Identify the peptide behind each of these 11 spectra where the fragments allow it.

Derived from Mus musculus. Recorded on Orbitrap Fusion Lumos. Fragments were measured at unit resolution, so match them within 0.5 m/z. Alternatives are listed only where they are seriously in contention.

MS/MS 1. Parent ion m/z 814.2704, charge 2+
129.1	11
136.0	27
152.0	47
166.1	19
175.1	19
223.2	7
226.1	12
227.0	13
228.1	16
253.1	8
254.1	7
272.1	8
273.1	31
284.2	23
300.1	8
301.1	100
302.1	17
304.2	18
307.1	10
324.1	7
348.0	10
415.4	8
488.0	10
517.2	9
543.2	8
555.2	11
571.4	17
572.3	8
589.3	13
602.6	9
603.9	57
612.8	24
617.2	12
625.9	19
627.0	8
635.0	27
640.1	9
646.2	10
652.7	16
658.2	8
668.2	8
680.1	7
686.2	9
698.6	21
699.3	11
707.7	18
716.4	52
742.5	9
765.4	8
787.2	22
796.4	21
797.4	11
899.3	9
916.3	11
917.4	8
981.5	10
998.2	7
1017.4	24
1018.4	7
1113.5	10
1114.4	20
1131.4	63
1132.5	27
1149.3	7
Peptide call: unassigned

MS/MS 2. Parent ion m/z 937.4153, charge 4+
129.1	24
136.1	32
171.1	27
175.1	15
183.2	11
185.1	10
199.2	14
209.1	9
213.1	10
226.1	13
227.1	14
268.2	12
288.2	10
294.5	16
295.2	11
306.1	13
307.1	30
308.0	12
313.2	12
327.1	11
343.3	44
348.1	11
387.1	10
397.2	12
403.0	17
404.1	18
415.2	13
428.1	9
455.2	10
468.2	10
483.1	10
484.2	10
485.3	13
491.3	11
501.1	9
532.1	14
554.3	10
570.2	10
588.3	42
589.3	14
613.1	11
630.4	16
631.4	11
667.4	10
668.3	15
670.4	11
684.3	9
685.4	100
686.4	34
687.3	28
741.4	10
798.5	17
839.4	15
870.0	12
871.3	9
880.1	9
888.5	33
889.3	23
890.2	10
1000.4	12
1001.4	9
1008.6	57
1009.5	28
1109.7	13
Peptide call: not identified

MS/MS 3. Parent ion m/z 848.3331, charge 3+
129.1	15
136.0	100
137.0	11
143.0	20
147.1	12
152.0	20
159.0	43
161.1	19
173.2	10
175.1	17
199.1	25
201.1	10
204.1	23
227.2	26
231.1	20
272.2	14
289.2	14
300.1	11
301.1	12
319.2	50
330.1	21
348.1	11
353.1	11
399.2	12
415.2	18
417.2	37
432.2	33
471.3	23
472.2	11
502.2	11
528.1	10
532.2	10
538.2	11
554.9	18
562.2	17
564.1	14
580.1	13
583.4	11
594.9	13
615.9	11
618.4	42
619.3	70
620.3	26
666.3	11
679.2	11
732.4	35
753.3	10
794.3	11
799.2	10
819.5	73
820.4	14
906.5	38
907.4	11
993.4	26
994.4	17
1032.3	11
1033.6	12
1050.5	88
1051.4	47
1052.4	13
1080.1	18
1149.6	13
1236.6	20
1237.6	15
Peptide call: ST(+79.97)PES(+79.97)GESDKESVGSSSLGNEGSR 0.20; ST(+79.97)PESGES(+79.97)DKESVGSSSLGNEGSR 0.20; S(+79.97)T(+79.97)PESGESDKESVGSSSLGNEGSR 0.15; STPES(+79.97)GES(+79.97)DKESVGSSSLGNEGSR 0.15; another sequence or form 0.30
The doubt is over which residue is modified.
Identified fragments, taking the likeliest candidate: y11 1050.5, y8 or b15++ 819.5, y6 619.3, y3 319.2, y11 M+1 1051.4, y9 906.5, y7 732.4, y10 993.4, y6 M+1 620.3, y13 1236.6, y5 562.2, y1 175.1, y10 M+1 994.4, y13 M+1 1237.6, b5-H3PO4 564.1, y12 1149.6, y3-H2O 301.1, y9 M+1 907.4, b3-H2O 348.1

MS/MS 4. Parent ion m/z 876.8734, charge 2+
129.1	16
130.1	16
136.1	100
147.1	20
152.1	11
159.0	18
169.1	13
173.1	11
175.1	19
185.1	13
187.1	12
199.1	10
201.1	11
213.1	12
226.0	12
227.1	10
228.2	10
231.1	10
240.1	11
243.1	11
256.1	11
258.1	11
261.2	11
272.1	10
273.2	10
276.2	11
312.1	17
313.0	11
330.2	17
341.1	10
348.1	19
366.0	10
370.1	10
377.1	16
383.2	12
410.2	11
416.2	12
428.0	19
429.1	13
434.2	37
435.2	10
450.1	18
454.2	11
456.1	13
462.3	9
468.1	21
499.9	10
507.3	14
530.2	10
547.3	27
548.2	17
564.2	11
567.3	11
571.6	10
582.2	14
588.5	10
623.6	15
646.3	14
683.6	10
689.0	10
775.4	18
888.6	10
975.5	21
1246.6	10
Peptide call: GS(+79.97)IS(+79.97)SGESIEVLGTEK 0.55; GS(+79.97)ISS(+79.97)GESIEVLGTEK 0.40
The doubt is over which residue is modified.
Identified fragments, taking the likeliest candidate: y4 434.2, y5 547.3, y9 975.5, y1 147.1, y7 775.4, y3 377.1, y1-NH3 130.1, y1-H2O 129.1, y6 646.3, y4-H2O 416.2, b3-H3PO4 240.1, y2-H2O 258.1, y2 276.2, a5 564.2, y4 M+1 435.2, y8 888.6

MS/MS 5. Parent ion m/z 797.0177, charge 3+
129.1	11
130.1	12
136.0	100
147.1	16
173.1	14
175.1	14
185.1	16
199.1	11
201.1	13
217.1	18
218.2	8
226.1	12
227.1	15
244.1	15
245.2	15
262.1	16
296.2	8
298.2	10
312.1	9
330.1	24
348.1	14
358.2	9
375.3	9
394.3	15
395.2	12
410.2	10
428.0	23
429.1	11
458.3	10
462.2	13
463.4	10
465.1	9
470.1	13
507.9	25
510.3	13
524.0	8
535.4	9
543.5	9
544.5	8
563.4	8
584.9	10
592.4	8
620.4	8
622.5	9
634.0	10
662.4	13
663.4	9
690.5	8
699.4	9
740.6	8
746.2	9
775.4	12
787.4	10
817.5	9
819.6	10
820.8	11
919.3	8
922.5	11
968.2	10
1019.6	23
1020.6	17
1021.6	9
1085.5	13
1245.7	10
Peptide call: DS(+79.97)GPESPGRT(+79.97)PEPFLSLSLDK 0.40; DSGPES(+79.97)PGRT(+79.97)PEPFLSLSLDK 0.40; DS(+79.97)GPES(+79.97)PGRTPEPFLSLSLDK 0.20
The doubt is over which residue is modified.
Identified fragments, taking the likeliest candidate: y9 1019.6, y9 M+1 1020.6, y2 262.1, y1 147.1, b2-H3PO4 185.1, y2-H2O 244.1, y4 462.2, y9++ 510.3, y6 662.4, y7 775.4, y1-NH3 130.1, y1-H2O 129.1, y8 922.5, y11 1245.7, y3-NH3 358.2, a3 312.1, y3 375.3

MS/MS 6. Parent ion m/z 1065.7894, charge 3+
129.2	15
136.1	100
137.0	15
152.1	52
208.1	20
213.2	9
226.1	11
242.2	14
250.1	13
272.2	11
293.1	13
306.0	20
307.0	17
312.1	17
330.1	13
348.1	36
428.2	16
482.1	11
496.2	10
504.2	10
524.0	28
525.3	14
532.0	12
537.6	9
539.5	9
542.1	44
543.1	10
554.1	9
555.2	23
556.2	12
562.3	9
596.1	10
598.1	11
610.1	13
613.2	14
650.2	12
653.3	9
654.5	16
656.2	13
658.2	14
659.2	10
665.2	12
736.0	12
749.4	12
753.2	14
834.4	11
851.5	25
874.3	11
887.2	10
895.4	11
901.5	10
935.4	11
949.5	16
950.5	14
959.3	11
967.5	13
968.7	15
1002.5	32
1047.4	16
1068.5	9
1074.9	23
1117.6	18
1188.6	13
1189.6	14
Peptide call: none found

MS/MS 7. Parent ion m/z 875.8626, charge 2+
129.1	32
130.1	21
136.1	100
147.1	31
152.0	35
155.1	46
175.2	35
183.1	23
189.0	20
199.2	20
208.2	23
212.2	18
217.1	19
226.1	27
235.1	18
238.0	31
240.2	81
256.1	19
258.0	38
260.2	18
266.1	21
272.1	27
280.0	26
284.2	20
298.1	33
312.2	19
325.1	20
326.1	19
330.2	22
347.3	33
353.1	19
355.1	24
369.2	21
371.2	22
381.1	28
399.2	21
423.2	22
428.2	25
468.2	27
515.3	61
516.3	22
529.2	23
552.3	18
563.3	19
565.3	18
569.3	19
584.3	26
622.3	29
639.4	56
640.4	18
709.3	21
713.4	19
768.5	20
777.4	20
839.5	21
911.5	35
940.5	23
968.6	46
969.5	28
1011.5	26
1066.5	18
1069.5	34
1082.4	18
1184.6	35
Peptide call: STS(+79.97)IDTGPTES(+79.97)PASLK 0.40; STSIDT(+79.97)GPTES(+79.97)PASLK 0.20; STS(+79.97)IDTGPT(+79.97)ESPASLK 0.15; S(+79.97)TSIDTGPTES(+79.97)PASLK 0.10; another sequence or form 0.15
The doubt is over which residue is modified.
Identified fragments, taking the likeliest candidate: y5 515.3, y10-H3PO4 968.6, b3-H3PO4 258.0, y9-H3PO4 911.5, y12-H3PO4 1184.6, b10 or y11-H3PO4 1069.5, y3 347.3, y1-H2O 129.1, y1 147.1, y10-H3PO4 M+1 969.5, b5 or y6-H3PO4 584.3, b9 940.5, y5 M+1 516.3, b4-H3PO4 371.2, y3-NH3 330.2, b8 839.5, b2 189.0, y7-H3PO4 713.4, y2 260.2, y10 1066.5

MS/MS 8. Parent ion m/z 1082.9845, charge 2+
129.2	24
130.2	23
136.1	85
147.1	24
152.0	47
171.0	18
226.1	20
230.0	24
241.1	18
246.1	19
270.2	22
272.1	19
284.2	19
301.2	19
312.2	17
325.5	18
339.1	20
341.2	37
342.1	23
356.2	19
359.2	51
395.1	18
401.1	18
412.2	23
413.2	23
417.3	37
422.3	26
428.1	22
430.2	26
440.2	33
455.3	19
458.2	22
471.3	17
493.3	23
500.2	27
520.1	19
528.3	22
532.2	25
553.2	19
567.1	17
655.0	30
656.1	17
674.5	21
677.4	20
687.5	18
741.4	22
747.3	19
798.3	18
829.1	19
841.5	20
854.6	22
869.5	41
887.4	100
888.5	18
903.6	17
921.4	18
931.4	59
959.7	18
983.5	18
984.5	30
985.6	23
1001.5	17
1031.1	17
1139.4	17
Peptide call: STIGVMVTAS(+79.97)HNPEEDNGVK 0.70; STIGVMVT(+79.97)ASHNPEEDNGVK 0.15; another sequence or form 0.15
The doubt is over which residue is modified.
Identified fragments, taking the likeliest candidate: y8 887.4, b4 359.2, b4-H2O 341.2, y4 417.3, b5-H2O 440.2, a5 430.2, y5 532.2, y1 147.1, y1-H2O 129.2, b5 458.2, y2 246.1, b3-H2O 284.2, y8 M+1 888.5, b2-H2O 171.0, y9 1001.5

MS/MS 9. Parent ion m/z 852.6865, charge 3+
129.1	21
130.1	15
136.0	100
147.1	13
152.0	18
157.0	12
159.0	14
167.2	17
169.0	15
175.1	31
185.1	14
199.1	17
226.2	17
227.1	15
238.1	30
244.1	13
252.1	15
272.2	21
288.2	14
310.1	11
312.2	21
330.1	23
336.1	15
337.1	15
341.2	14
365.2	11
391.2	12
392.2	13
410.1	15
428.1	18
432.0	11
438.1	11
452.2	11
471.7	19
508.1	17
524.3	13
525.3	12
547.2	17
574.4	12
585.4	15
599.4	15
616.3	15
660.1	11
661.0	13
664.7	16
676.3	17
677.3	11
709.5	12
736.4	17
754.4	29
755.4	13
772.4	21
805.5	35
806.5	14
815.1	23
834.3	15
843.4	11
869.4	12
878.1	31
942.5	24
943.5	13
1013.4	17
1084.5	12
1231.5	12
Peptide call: unknown

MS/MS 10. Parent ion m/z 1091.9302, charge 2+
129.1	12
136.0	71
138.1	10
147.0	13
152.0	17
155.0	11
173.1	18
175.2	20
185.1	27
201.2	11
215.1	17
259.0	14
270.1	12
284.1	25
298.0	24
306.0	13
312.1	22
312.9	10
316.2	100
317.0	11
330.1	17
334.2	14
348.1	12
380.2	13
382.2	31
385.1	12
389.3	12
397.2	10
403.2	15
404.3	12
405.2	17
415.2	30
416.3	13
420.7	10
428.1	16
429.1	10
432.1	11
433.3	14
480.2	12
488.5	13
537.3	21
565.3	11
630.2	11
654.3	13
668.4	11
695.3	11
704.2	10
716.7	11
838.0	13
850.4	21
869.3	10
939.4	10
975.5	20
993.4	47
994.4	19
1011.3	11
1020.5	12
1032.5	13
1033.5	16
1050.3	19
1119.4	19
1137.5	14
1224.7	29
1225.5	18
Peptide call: no confident match

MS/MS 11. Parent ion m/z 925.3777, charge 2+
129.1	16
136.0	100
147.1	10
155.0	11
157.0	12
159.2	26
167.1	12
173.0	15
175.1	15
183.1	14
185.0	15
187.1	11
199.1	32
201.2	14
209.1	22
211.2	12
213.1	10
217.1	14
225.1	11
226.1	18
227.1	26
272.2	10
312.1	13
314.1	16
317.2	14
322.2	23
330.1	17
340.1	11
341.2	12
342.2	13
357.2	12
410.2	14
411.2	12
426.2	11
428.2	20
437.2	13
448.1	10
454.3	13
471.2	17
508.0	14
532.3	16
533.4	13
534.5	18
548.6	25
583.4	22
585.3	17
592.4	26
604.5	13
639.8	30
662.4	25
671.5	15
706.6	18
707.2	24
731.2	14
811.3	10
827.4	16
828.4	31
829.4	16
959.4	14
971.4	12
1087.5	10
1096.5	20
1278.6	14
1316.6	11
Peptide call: EPLPPFENQDMHSAS(+79.97)A 0.90; EPLPPFENQDMHS(+79.97)ASA 0.10
The doubt is over which residue is modified.
Identified fragments, taking the likeliest candidate: a2 199.1, y8-H3PO4 828.4, b2 227.1, y2-H3PO4 159.2, y12++ or y13-H3PO4++ 707.2, b3-H2O 322.2, b2-H2O 209.1, b5 534.5, y6-H3PO4 or y10++ 585.3, y8-H3PO4 M+1 829.4, y4-H3PO4 317.2, y5-H3PO4 454.3, a3 312.1, b4 437.2, y11 1316.6, b3 340.1